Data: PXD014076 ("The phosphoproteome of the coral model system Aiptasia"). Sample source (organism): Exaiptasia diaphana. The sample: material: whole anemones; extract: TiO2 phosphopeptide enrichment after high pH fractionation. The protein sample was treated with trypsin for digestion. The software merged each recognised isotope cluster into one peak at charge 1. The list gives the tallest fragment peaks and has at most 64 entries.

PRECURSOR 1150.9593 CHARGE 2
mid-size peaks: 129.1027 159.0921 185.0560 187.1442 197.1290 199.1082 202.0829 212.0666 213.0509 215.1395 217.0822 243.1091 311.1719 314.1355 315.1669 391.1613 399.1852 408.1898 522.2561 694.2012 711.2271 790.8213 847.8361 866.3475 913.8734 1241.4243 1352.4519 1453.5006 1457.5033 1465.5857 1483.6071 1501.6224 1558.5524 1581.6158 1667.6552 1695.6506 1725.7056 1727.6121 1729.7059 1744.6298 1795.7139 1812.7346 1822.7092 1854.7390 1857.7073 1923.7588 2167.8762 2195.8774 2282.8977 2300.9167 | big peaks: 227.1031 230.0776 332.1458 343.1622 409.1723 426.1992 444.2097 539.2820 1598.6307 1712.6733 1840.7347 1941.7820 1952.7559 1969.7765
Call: DNLTLWTSEQEQDNQEPES with a calcium ion in place of two protons (+37.947 Da) (unlocalised)
Certainty: 90%
From protein: 14-3-3 domain-containing protein (A0A913XFX7); Protein positions: 226-244; Protein's organism: Exaiptasia diaphana
Ion assignments:
332.1458	y3 +PES
1241.4243	y10
1457.5033	y12 +SE
1558.5524	y13 +T
1744.6298	y14 +W
1857.7073	y15 +L
230.0776	b2 +DN
343.1622	b3 +L
444.2097	b4 +T
1483.6071	b12
1598.6307	b13 +D
1712.6733	b14 +N
1840.7347	b15 +Q
1969.7765	b16 +E
2195.8774	b18 +PE
217.0822	y2-H2O
314.1355	y3-H2O
1352.4519	y11-H2O
1727.6121	y14-NH3
2167.8762	y18-H2O
212.0666	b2-H2O
213.0509	b2-NH3
426.1992	b4-H2O
539.2820	b5-H2O
1465.5857	b12-H2O
1581.6158	b13-NH3
1695.6506	b14-NH3
1822.7092	b15-H2O
1952.7559	b16-NH3
202.0829	a2
315.1669	a3
1812.7346	a15
1941.7820	a16
2300.9167	precursor
187.1442	int LT-CO
197.1290	int LT-H2O
199.1082	int EP-CO
215.1395	int LT
227.1031	int EP
243.1091	int NQ
159.0921	immonium W